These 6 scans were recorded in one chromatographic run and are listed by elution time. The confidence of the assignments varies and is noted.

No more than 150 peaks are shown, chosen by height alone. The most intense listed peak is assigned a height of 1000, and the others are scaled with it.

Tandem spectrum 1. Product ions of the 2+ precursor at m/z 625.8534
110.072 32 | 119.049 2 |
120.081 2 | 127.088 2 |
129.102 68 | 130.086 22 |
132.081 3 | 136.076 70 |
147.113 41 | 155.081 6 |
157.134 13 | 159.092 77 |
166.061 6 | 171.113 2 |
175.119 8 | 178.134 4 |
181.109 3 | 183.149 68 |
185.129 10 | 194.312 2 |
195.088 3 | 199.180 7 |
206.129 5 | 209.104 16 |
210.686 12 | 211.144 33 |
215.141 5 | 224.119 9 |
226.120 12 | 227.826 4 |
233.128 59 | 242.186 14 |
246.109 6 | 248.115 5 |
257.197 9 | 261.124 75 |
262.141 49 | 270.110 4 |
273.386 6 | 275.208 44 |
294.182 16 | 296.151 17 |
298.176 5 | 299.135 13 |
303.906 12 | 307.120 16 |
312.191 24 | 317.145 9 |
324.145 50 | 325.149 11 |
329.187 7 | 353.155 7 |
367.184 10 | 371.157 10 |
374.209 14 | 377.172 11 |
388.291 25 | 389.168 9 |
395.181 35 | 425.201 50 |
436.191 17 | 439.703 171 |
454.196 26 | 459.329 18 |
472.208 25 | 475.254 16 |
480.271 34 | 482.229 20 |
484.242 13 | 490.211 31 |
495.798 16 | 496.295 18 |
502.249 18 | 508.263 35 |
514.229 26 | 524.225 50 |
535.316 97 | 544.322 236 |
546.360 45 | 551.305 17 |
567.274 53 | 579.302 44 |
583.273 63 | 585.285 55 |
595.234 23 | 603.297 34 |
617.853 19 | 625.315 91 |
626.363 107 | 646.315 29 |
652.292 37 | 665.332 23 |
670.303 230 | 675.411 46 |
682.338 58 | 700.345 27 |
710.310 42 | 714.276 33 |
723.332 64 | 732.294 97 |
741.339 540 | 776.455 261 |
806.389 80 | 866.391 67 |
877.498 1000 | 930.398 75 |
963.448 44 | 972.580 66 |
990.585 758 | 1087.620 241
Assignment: no confident match
Seems to contain ions of: LAWHASGTYDK (2+), giving 147.113: y1; 185.129: b2; 262.141: y2; 425.201: y3; 508.263: b4; 579.302: b5; 583.273: y5; 670.303: y6; 741.339: y7

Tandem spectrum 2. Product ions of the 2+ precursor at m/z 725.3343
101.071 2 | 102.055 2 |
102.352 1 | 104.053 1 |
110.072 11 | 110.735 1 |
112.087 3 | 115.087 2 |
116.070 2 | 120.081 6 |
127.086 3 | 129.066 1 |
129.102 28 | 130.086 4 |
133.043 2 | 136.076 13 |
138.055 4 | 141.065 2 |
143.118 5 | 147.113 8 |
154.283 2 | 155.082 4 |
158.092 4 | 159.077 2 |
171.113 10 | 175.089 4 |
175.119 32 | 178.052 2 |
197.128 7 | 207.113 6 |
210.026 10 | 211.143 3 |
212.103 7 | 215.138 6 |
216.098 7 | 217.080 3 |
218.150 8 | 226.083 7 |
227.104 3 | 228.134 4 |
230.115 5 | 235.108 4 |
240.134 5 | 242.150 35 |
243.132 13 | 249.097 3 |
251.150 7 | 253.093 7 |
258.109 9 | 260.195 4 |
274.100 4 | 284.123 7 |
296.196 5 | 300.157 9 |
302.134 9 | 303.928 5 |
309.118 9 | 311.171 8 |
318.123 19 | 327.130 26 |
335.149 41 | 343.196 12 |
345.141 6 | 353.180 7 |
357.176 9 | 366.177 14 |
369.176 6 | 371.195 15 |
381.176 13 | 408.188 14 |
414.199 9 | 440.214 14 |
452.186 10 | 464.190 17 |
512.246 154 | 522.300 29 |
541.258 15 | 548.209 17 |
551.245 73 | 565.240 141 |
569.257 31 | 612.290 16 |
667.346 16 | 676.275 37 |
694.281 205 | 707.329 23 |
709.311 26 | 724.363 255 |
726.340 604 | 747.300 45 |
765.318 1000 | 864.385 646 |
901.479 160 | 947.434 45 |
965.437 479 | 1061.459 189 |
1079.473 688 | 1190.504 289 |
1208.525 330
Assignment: AGLENTVAETEC[Carbamidomethyl]R [99%]
Elemental formula: C57H96N18O24S; Mass error: -1.7 ppm
Peaks accounted for: 101.071: a2; 102.055: imm. E; 112.087: imm. R-NH3; 129.066: b2; 133.043: imm. C(cam); 143.118: internal-GL-CO; 158.092: y1-NH3; 171.113: internal-GL; 175.119: y1; 215.138: internal-LE-CO; 216.098: internal-NT; 242.150: b3; 243.132: internal-LE; 284.123: internal-AET-H2O; 300.157: internal-GLE; 302.134: internal-AET; 318.123: y2-NH3; 327.130: internal-ENT-H2O; 335.149: y2; 343.196: a4; 345.141: internal-ENT; 353.180: b4-H2O; 357.176: internal-LEN; 371.195: b4; 414.199: internal-GLEN; 464.190: y3; 548.209: y4-NH3; 565.240: y4; 569.257: b6-NH3; 667.346: b7-H2O; 676.275: y5-H2O; 694.281: y5; 747.300: y6-H2O; 765.318: y6; 864.385: y7; 947.434: y8-H2O; 965.437: y8; 1061.459: y9-H2O; 1079.473: y9; 1190.504: y10-H2O; 1208.525: y10

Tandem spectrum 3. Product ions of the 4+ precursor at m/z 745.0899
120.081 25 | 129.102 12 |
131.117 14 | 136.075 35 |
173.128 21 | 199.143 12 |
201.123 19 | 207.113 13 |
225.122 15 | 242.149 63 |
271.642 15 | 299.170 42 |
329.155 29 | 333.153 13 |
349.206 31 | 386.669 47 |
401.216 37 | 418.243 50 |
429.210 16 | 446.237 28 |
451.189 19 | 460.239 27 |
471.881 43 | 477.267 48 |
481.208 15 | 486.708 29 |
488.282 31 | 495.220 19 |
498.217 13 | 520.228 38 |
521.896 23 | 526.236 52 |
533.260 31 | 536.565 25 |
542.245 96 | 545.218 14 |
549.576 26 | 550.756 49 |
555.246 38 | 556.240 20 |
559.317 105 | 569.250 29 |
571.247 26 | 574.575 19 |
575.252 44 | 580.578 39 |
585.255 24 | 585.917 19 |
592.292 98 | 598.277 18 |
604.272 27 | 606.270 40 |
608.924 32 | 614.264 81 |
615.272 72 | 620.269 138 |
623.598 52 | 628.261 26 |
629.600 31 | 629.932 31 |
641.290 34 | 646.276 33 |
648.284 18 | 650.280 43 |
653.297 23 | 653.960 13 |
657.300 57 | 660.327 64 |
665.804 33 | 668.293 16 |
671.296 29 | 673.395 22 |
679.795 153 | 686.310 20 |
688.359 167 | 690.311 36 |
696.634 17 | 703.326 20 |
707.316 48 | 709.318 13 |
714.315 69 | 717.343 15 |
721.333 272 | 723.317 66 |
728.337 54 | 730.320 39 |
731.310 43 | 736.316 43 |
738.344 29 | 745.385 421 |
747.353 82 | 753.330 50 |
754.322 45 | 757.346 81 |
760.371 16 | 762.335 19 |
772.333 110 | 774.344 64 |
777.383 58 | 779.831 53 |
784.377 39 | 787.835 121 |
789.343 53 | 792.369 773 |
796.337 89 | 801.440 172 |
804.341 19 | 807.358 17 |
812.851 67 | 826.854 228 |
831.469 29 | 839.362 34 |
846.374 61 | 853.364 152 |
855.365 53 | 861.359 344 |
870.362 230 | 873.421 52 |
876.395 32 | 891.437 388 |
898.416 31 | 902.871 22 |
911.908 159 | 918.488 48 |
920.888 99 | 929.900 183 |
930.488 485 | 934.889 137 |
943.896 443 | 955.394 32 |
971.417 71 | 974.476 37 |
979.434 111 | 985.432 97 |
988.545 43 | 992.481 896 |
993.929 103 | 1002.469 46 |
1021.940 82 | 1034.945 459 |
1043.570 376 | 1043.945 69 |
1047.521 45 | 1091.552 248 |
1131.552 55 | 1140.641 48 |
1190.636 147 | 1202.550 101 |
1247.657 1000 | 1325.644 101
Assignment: no confident match

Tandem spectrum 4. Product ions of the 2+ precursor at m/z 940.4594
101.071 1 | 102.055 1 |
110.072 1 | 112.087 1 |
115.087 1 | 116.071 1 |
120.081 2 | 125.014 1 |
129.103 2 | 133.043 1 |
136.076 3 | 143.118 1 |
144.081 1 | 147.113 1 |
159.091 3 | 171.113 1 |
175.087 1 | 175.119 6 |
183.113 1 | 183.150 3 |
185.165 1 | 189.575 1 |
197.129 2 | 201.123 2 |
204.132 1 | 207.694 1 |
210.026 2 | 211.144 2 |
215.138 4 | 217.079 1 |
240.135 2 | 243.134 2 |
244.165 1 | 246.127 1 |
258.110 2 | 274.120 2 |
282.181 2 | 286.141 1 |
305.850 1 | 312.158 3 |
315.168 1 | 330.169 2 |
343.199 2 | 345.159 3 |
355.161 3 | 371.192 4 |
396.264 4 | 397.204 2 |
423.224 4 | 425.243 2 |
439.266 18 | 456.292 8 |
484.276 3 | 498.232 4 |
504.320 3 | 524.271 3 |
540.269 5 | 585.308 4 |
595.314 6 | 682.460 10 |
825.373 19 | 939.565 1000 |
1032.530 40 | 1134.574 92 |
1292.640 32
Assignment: no confident match

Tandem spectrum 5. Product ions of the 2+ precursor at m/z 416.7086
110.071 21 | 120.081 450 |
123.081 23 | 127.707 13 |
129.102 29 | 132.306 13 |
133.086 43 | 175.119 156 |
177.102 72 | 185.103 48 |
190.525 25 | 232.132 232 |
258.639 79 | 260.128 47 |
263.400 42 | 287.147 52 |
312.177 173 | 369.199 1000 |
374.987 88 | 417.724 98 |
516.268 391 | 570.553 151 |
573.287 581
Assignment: no confident match

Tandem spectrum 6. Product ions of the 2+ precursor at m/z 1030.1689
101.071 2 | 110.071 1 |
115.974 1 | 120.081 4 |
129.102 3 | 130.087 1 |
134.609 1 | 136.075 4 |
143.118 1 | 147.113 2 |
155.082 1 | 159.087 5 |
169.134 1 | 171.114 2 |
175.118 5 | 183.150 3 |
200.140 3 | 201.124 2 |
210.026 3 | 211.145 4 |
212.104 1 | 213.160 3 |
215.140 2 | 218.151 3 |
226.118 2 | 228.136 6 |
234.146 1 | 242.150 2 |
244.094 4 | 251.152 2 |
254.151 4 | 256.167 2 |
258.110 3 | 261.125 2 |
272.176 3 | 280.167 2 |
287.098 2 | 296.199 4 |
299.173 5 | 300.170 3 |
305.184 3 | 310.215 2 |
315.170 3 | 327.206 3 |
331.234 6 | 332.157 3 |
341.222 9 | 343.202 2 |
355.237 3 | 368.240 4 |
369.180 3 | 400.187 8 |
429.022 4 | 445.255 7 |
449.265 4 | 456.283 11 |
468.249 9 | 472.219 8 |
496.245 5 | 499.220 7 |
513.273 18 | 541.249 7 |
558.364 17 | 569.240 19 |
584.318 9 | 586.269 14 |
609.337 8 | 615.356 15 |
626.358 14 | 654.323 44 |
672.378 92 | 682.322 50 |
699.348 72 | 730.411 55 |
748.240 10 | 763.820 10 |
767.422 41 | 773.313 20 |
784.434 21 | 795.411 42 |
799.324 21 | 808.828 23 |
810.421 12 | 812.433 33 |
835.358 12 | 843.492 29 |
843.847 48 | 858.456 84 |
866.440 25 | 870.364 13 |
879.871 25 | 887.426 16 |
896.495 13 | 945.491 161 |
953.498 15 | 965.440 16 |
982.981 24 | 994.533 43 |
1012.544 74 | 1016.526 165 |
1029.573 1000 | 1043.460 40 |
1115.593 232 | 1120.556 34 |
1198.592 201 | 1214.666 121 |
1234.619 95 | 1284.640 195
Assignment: unidentified

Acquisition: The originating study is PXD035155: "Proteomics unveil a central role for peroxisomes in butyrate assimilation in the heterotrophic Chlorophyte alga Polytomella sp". Species: Polytomella sp. SAG 198.80. Sample details: strain: SAG 198.80; material: cells; medium: HBP medium with butyrate (1 gC/L); time: exponential growth phase. Protease used: trypsin. The instrument used was Q Exactive HF.